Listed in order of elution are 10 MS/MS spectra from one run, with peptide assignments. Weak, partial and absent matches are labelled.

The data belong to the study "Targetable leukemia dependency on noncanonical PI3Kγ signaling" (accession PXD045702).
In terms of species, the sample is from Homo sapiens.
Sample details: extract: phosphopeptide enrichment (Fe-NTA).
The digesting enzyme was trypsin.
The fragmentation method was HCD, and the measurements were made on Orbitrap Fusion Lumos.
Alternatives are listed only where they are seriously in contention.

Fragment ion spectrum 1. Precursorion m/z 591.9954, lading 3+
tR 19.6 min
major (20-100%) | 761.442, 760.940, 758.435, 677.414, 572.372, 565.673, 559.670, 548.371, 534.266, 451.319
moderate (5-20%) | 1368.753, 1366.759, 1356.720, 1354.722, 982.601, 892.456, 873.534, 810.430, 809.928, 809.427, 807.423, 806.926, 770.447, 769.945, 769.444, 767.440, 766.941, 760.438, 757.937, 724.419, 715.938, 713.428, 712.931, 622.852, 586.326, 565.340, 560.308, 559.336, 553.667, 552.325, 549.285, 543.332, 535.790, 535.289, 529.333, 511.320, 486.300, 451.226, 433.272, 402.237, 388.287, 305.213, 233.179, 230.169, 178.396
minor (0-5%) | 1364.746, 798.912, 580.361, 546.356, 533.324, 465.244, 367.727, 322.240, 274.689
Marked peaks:
m/z 305.213: cleaved tag
m/z 367.727: b4 2+
m/z 402.237: b5-H3PO4 2+
m/z 451.226: b5 2+
m/z 451.319: y1
m/z 549.285: b7 2+
m/z 559.336: parent-H3PO4 3+
m/z 580.361: y2
m/z 586.326: parent-NH3 3+
m/z 677.414: y3
m/z 873.534: y5
Call: (+304.21)-SVSRS(+79.97)PVPEK(+304.21), probability 0.95
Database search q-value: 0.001; Organism: Homo sapiens

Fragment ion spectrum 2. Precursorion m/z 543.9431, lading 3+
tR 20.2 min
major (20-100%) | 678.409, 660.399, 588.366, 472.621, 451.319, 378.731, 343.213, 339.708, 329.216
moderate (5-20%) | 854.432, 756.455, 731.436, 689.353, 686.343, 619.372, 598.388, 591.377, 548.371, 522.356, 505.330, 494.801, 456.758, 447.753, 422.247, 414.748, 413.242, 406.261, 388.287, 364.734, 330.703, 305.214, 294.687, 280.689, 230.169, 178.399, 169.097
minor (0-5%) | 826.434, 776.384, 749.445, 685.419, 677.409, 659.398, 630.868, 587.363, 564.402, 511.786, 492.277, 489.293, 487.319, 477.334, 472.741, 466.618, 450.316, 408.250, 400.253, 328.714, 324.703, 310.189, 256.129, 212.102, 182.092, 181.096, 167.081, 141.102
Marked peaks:
m/z 141.102: int(PA-CO)
m/z 169.097: int(PA)
m/z 256.129: int(PAS)
m/z 305.214: cleaved tag
m/z 339.708: y4-H3PO4 2+
m/z 406.261: b1
m/z 451.319: y1
m/z 472.741: y6 2+
m/z 477.334: a2
m/z 487.319: b2-H2O
m/z 505.330: b2
m/z 522.356: y2
m/z 588.366: b3-H3PO4
m/z 591.377: y3-H3PO4
m/z 678.409: y4-H3PO4
m/z 685.419: b4-H3PO4
m/z 686.343: b3
m/z 689.353: y3
m/z 749.445: y5-H3PO4
m/z 756.455: b5-H3PO4
m/z 776.384: y4
m/z 826.434: a5
m/z 854.432: b5
Call: (+304.21)-TVT(+79.97)PASS(+79.97)AK(+304.21), probability 0.99
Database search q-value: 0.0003; Organism: Homo sapiens

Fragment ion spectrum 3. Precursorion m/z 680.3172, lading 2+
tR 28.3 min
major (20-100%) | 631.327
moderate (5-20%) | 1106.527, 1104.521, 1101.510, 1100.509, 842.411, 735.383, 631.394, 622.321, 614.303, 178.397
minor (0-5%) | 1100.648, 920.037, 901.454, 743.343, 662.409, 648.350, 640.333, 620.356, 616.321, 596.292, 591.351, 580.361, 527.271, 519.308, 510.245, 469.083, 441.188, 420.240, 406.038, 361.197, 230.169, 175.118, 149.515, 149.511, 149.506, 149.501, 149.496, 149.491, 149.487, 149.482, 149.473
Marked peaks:
m/z 175.118: y1
m/z 361.197: y2
m/z 420.240: b1
m/z 519.308: b2
m/z 527.271: y4-H3PO4
m/z 614.303: y5-H3PO4
m/z 620.356: a3
m/z 631.327: parent-H3PO4 2+
m/z 648.350: b3
m/z 735.383: b4
m/z 743.343: y6-H3PO4
m/z 842.411: y7-H3PO4
m/z 901.454: b6-H3PO4
Call: (+304.21)-DVESPS(+79.97)WR, probability 0.95
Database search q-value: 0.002; Organism: Homo sapiens

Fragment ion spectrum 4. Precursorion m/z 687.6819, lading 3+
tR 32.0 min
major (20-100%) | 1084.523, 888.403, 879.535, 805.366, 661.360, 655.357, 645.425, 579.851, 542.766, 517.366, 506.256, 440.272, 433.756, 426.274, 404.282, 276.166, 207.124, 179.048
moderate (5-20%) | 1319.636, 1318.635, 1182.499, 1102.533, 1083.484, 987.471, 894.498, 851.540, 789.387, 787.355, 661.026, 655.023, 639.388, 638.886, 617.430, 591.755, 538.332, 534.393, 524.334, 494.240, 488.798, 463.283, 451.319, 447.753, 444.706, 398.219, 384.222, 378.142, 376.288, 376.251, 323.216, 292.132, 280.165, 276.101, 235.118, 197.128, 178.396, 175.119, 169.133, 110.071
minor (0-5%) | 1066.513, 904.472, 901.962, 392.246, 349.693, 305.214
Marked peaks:
m/z 110.071: immonium H
m/z 169.133: int(PV-CO)
m/z 175.119: y1
m/z 197.128: int(PV)
m/z 207.124: int(PH-CO)
m/z 235.118: int(PH)
m/z 276.166: y2
m/z 305.214: cleaved tag
m/z 376.288: a1
m/z 378.142: int(PVT(+79.97))
m/z 404.282: b1
m/z 440.272: b5 2+
m/z 444.706: y8-H3PO4 2+
m/z 488.798: b6 2+
m/z 494.240: y9-H3PO4 2+
m/z 506.256: y4
m/z 517.366: b2
m/z 538.332: b7 2+
m/z 542.766: y10-H3PO4 2+
m/z 579.851: b8-H3PO4 2+
m/z 591.755: y10 2+
m/z 617.430: a3
m/z 645.425: b3
m/z 655.023: parent-H3PO4 3+
m/z 787.355: y7-H2O
m/z 805.366: y7
m/z 851.540: a5
m/z 879.535: b5
m/z 888.403: y8-H3PO4
m/z 987.471: y9-H3PO4
m/z 1084.523: y10-H3PO4
m/z 1182.499: y10
m/z 1318.635: y12-H3PO4
m/z 1319.636: y12-H3PO4 M+1
Call: (+304.21)-VLQPHPVT(+79.97)PSDTETR, probability 0.99
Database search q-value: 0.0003; Organism: Homo sapiens

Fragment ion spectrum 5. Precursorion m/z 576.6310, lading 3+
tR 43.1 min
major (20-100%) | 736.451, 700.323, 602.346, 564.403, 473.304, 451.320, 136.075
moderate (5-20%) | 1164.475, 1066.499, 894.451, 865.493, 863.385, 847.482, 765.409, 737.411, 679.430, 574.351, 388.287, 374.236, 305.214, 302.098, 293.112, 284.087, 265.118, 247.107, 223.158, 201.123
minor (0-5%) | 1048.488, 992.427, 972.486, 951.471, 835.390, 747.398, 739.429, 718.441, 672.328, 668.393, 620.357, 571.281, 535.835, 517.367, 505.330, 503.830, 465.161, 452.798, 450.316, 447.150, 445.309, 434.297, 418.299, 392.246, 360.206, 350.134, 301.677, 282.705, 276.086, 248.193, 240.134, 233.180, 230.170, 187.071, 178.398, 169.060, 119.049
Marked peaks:
m/z 136.075: immonium Y
m/z 169.060: int(EG-H2O)
m/z 187.071: int(EG)
m/z 265.118: int(EY-CO)
m/z 282.705: y2 2+
m/z 284.087: int(EGD-H2O)
m/z 293.112: int(EY)
m/z 302.098: int(EGD)
m/z 305.214: cleaved tag
m/z 350.134: int(YEG)
m/z 434.297: y1-NH3
m/z 451.320: y1
m/z 465.161: int(YEGD)
m/z 473.304: b2-H3PO4
m/z 564.403: y2
m/z 571.281: b2
m/z 602.346: b3-H3PO4
m/z 672.328: a3
m/z 679.430: y3
m/z 700.323: b3
m/z 718.441: y4-H2O
m/z 736.451: y4
m/z 765.409: b4-H3PO4
m/z 835.390: a4
m/z 847.482: y5-H2O
m/z 863.385: b4
m/z 865.493: y5
m/z 894.451: b5-H3PO4
m/z 951.471: b6-H3PO4
m/z 992.427: b5
m/z 1066.499: b7-H3PO4
m/z 1164.475: b7
Call: (+304.21)-S(+79.97)VEYEGDLK(+304.21), probability 0.99
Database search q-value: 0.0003; Organism: Homo sapiens

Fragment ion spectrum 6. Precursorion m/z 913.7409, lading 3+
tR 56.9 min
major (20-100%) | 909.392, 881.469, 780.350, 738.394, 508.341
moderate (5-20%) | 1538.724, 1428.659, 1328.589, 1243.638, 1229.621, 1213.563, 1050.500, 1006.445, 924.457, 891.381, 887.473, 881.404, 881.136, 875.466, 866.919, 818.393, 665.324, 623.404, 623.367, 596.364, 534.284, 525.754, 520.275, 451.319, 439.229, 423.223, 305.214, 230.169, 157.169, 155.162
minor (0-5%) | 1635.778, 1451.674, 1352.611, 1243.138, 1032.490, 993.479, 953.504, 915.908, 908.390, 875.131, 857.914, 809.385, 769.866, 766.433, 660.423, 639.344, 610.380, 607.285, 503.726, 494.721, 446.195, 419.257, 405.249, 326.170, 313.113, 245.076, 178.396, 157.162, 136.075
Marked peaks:
m/z 136.075: immonium Y
m/z 245.076: int(DE)
m/z 305.214: cleaved tag
m/z 326.170: int(PLD)
m/z 405.249: int(PPPL)
m/z 419.257: b1
m/z 423.223: int(PPLD)
m/z 451.319: y1
m/z 508.341: y2
m/z 520.275: int(PPPLD)
m/z 525.754: y8-H3PO4 2+
m/z 534.284: b2
m/z 607.285: y9-H3PO4 2+
m/z 623.367: y3
m/z 665.324: b3
m/z 738.394: y4
m/z 769.866: y12-H3PO4 2+
m/z 780.350: b4
m/z 818.393: y13-H3PO4 2+
m/z 866.919: y14-H3PO4 2+
m/z 881.404: a5
m/z 891.381: b5-H2O
m/z 909.392: b5
m/z 915.908: y14 2+
m/z 924.457: y6
m/z 993.479: y7-H3PO4
m/z 1006.445: b6
m/z 1050.500: y8-H3PO4
m/z 1213.563: y9-H3PO4
m/z 1328.589: y10-H3PO4
m/z 1428.659: b10
m/z 1538.724: y12-H3PO4
m/z 1635.778: y13-H3PO4
Call: (+304.21)-NDMDEPPPLDYGS(+79.97)GEDDGK(+304.21), probability 0.99
Organism: Homo sapiens

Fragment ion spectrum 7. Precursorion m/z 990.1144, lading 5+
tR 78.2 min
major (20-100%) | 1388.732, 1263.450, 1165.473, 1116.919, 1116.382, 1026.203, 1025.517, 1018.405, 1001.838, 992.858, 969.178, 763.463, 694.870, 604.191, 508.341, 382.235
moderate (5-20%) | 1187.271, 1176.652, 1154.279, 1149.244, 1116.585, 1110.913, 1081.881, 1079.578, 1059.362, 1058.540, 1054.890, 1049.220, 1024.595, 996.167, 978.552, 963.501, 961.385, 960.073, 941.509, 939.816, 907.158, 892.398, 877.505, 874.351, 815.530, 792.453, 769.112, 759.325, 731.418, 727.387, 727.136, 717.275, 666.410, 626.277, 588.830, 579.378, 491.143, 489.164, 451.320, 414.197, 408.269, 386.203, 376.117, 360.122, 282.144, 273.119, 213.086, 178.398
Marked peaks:
m/z 213.086: int(PD)
m/z 273.119: int(SGQ)
m/z 382.235: y5 2+
m/z 386.203: int(SGQL)
m/z 414.197: int(PTTN)
m/z 451.320: y1
m/z 508.341: y2
m/z 579.378: y3
m/z 588.830: y9 2+
m/z 626.277: int(PDPTTN)
m/z 666.410: y4
m/z 694.870: y11 2+
m/z 731.418: b11 3+
m/z 763.463: y5
m/z 769.112: b12 3+
m/z 877.505: y6
m/z 939.816: b16 3+
m/z 960.073: b8 2+
m/z 963.501: b17 3+
m/z 978.552: y7
m/z 1001.838: b18 3+
m/z 1024.595: b9 2+
m/z 1025.517: b19 3+
m/z 1058.540: b20 3+
m/z 1149.244: b23 3+
m/z 1176.652: y9
m/z 1388.732: y11
Call: (+304.21)-K(+304.21)YTLENK(+304.21)EEGSLS(+79.97)DTEADAVSGQLPDPTTNPSAGK(+304.21), probability 0.30 / (+304.21)-K(+304.21)YTLENK(+304.21)EEGS(+79.97)LSDTEADAVSGQLPDPTTNPSAGK(+304.21), probability 0.30 / (+304.21)-K(+304.21)YTLENK(+304.21)EEGSLSDTEADAVS(+79.97)GQLPDPTTNPSAGK(+304.21), probability 0.25 / (+304.21)-K(+304.21)YTLENK(+304.21)EEGSLSDT(+79.97)EADAVSGQLPDPTTNPSAGK(+304.21), probability 0.10
Organism: Homo sapiens

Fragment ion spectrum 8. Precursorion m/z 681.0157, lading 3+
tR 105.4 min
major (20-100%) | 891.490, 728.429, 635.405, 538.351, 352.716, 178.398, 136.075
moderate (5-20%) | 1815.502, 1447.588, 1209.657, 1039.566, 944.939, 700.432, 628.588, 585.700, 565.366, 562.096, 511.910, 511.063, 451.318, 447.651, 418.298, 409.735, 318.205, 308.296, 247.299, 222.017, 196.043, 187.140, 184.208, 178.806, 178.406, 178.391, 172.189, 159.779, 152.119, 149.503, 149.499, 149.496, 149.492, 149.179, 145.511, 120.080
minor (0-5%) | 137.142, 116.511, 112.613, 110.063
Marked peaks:
m/z 120.080: immonium F
m/z 136.075: immonium Y
m/z 318.205: y3 2+
m/z 352.716: y4-H3PO4 2+
m/z 409.735: y5-H3PO4 2+
m/z 418.298: b1
m/z 451.318: y1
m/z 538.351: y2
m/z 565.366: b2
m/z 635.405: y3
m/z 700.432: a3
m/z 728.429: b3
m/z 891.490: b4
Call: (+304.21)-IFYYFSNS(+79.97)PSK(+304.21), probability 0.95 / (+304.21)-IFYYFS(+79.97)NSPSK(+304.21), probability 0.05
Organism: Homo sapiens

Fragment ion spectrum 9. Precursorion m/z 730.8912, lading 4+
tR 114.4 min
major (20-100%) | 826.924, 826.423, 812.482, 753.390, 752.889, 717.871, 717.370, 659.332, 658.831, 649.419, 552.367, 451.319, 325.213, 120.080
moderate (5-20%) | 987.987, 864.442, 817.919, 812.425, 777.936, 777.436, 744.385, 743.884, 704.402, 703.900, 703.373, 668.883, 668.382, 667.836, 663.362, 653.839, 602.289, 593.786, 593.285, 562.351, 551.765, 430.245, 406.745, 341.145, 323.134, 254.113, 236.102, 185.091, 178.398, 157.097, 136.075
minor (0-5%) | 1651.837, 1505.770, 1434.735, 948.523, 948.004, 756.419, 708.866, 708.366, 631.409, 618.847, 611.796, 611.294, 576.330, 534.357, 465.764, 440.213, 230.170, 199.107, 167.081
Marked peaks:
m/z 120.080: immonium F
m/z 136.075: immonium Y
m/z 157.097: int(PS-CO)
m/z 167.081: int(PS-H2O)
m/z 185.091: int(PS)
m/z 199.107: int(PT)
m/z 325.213: y3 2+
m/z 406.745: y4 2+
m/z 451.319: y1
m/z 534.357: y2-H2O
m/z 551.765: b6-H2O 2+
m/z 552.367: y2
m/z 602.289: b7-H2O 2+
m/z 611.294: b7 2+
m/z 611.796: b7 2+ M+1
m/z 618.847: b8-H3PO4 2+
m/z 631.409: y3-H2O
m/z 649.419: y3
m/z 658.831: b8-H2O 2+
m/z 659.332: b8-H2O 2+ M+1
m/z 667.836: b8 2+
m/z 668.382: b9-H3PO4 2+
m/z 703.900: b10-H3PO4 2+
m/z 704.402: b10-H3PO4 2+ M+1
m/z 708.366: b9-H2O 2+
m/z 708.866: b9-H2O 2+ M+1
m/z 717.370: b9 2+
m/z 717.871: b9 2+ M+1
m/z 743.884: b10-H2O 2+
m/z 744.385: b10-H2O 2+ M+1
m/z 752.889: b10 2+
m/z 753.390: b10 2+ M+1
m/z 777.436: b11-H3PO4 2+
m/z 777.936: b11-H3PO4 2+ M+1
m/z 812.482: y4
m/z 1651.837: b11
Call: (+304.21)-RYSDLT(+79.97)TLVAFPSSSVYPTK(+304.21), probability 0.50 / (+304.21)-RYSDLTT(+79.97)LVAFPSSSVYPTK(+304.21), probability 0.30 / (+304.21)-RYS(+79.97)DLTTLVAFPSSSVYPTK(+304.21), probability 0.20
Organism: Homo sapiens

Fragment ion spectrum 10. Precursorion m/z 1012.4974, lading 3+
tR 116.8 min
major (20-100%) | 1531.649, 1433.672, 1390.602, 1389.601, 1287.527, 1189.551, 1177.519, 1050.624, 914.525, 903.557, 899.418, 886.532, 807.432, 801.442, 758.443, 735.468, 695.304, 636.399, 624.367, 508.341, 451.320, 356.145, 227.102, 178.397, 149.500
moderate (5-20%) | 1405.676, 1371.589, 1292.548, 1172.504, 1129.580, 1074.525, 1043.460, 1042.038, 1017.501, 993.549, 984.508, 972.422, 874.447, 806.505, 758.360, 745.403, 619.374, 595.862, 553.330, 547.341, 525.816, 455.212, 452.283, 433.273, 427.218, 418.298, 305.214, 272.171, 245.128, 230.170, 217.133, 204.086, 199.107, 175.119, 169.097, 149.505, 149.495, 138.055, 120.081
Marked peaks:
m/z 120.081: immonium F
m/z 169.097: int(PA)
m/z 199.107: int(PE-CO)
m/z 217.133: int(PF-CO)
m/z 227.102: int(PE)
m/z 245.128: int(PF)
m/z 305.214: cleaved tag
m/z 356.145: int(PEE)
m/z 418.298: b1
m/z 451.320: y1
m/z 452.283: y6 2+
m/z 455.212: int(PEEV)
m/z 508.341: y2
m/z 525.816: y7 2+
m/z 547.341: b2
m/z 619.374: y3-NH3
m/z 636.399: y3
m/z 735.468: y4
m/z 745.403: b4-H3PO4
m/z 806.505: y5
m/z 874.447: b5-H3PO4
m/z 886.532: y6-NH3
m/z 903.557: y6
m/z 972.422: b5
m/z 1043.460: b6
m/z 1050.624: y7
m/z 1074.525: b7-H3PO4
m/z 1172.504: b7
m/z 1189.551: b8-H3PO4
m/z 1287.527: b8
m/z 1433.672: b10-H3PO4
m/z 1531.649: b10
Call: (+304.21)-LES(+79.97)EEAEDPFPEEVFPAVQGK(+304.21), probability 0.99
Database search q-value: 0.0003; Organism: Homo sapiens